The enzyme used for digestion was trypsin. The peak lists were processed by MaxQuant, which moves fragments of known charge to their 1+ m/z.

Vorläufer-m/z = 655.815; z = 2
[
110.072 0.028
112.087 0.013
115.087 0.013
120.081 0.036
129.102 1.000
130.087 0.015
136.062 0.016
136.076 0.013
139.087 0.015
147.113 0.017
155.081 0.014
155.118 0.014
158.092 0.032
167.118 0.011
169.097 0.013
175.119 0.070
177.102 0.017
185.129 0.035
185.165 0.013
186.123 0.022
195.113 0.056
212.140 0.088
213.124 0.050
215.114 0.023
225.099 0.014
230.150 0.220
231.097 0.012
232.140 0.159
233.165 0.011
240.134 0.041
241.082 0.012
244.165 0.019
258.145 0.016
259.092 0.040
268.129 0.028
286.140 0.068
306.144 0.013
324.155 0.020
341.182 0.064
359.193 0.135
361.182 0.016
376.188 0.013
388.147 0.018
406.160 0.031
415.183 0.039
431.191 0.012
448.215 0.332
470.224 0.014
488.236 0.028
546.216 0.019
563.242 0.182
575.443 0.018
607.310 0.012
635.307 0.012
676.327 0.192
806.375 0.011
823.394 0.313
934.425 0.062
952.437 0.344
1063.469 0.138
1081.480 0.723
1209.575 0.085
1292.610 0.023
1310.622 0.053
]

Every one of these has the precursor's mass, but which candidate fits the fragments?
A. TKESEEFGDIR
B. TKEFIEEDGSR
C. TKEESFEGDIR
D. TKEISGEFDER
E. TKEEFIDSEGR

The answer is E.

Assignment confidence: 99%
Fragment matches: y9 at 1081.480, y8 at 952.437, y4 at 448.215, y7 at 823.394, b2 at 230.150, y6 at 676.327, y5 at 563.242, y2 at 232.140, y9-H2O at 1063.469, b3 at 359.193, b2-H2O at 212.140, y10 at 1209.575, y1 at 175.119, b3-H2O at 341.182, y8-H2O at 934.425, prec at 1310.622, b2-NH3 at 213.124, internal KE-H2O at 240.134, internal EE at 259.092, F immonium at 120.081, y1-NH3 at 158.092, internal EEF at 406.160, b4 at 488.236, y2-NH3 at 215.114, y5-NH3 at 546.216, internal EEF-H2O at 388.147, y3 at 361.182, internal KE at 258.145, b4-H2O at 470.224, internal FID at 376.188, R-NH3 immonium at 112.087, b5 at 635.307, a5 at 607.310, y4-NH3 at 431.191, internal EE-H2O at 241.082, internal EE-CO at 231.097, y7-NH3 at 806.375